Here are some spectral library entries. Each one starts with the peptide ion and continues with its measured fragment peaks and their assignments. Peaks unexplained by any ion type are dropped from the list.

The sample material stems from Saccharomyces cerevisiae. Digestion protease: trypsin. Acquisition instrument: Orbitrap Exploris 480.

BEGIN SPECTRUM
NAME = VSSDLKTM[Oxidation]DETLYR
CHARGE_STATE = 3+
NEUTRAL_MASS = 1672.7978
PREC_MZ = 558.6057
peak_mz  height  assignment
136.076  6  immonium Y
147.076  5  internal-SS-CO
157.061  4  internal-SS-H2O
159.113  58  a2
169.097  5  b2-H2O
175.072  5  internal-SS
175.119  20  y1
187.108  37  b2
203.067  6  internal-SD
242.186  17  internal-LK
272.088  16  internal-SSD-H2O
290.098  40  internal-SSD
321.157  6  y2-NH3
338.181  9  y2
403.184  7  internal-SSDL
451.269  8  y3
552.315  27  y4
554.782  18  y9-CH4SO^2
577.779  5  y9-H2O^2
586.784  39  y9^2
611.326  12  y10-CH4SO^2
634.324  10  y10-H2O^2
643.326  38  y10^2
663.352  5  y5-H2O
681.356  32  y5
700.843  13  y11^2
712.359  23  y12-CH4SO^2
735.351  9  y12-H2O^2
744.354  29  y12^2
755.873  53  y13-CH4SO^2
778.865  13  y13-H2O^2
787.871  64  y13^2
796.383  26  y6
879.423  37  y7-CH4SO
943.418  25  y7
980.468  100  y8-CH4SO
1026.456  11  y8-H2O
1044.466  88  y8
1108.566  23  y9-CH4SO
1172.557  19  y9
END SPECTRUM
Confidence in the match: 99%

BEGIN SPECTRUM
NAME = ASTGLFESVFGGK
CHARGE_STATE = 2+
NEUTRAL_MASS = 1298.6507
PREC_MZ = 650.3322
peak_mz  height  assignment
102.055  24  immonium E
120.081  80  immonium F
129.102  34  y1-H2O
130.087  12  y1-NH3
131.081  11  a2
147.113  18  y1
159.077  18  b2
187.107  17  y2-NH3
249.124  25  internal-FE-CO
261.155  31  y3
277.117  20  internal-FE
299.135  18  b4-H2O
317.145  7  b4
408.225  34  y4
507.294  10  y5
594.325  34  y6
723.369  59  y7
870.434  100  y8
983.513  22  y9
1023.517  13  y10-NH3
1040.540  33  y10
END SPECTRUM
Confidence in the match: 99%

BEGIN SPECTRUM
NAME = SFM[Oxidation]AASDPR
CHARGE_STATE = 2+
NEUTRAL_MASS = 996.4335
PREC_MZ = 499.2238
peak_mz  height  assignment
120.081  5  immonium F
175.118  7  y1
191.085  4  internal-M[Oxidation]A-CO
207.113  28  a2
219.081  6  internal-M[Oxidation]A
235.107  6  b2
255.146  4  y2-NH3
272.172  100  y2
290.116  3  internal-M[Oxidation]AA
295.111  2  internal-FM[Oxidation]
318.146  4  b3-CH4SO
364.129  1  b3-H2O
382.139  6  b3
453.180  2  b4
460.217  2  b5-CH4SO
474.233  2  y4
545.268  7  y5
616.306  13  y6
662.279  4  b7-CH4SO
699.342  9  y7-CH4SO
763.335  7  y7
END SPECTRUM
Confidence in the match: 99%

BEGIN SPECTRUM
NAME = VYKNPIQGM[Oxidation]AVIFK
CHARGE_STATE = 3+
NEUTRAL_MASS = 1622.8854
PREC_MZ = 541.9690
peak_mz  height  assignment
101.071  21  immonium Q
120.081  35  immonium F
129.102  100  y1-H2O
130.086  18  y1-NH3
136.076  94  immonium Y
143.118  12  internal-AV-CO
147.113  35  y1
171.114  13  internal-AV
235.143  47  a2
263.139  8  b2
276.102  12  internal-GM[Oxidation]A
292.167  17  internal-YK
293.155  43  b5-NH3^2
294.180  37  y2
325.187  9  internal-NPI
375.173  9  internal-GM[Oxidation]AV
391.232  9  b3
406.209  24  internal-YKN
407.266  26  y3
488.250  9  b4-NH3
505.277  52  b4
506.340  10  y4
560.313  13  y10^2
577.372  19  y5
585.300  23  b5-NH3
602.327  26  b5
681.381  11  y12^2
717.430  31  y7-CH4SO
781.431  32  y7
845.485  28  y8-CH4SO
892.459  23  y8-NH3
909.489  33  y8
1055.623  13  y10-CH4SO
1119.630  26  y10
END SPECTRUM
Confidence in the match: 99%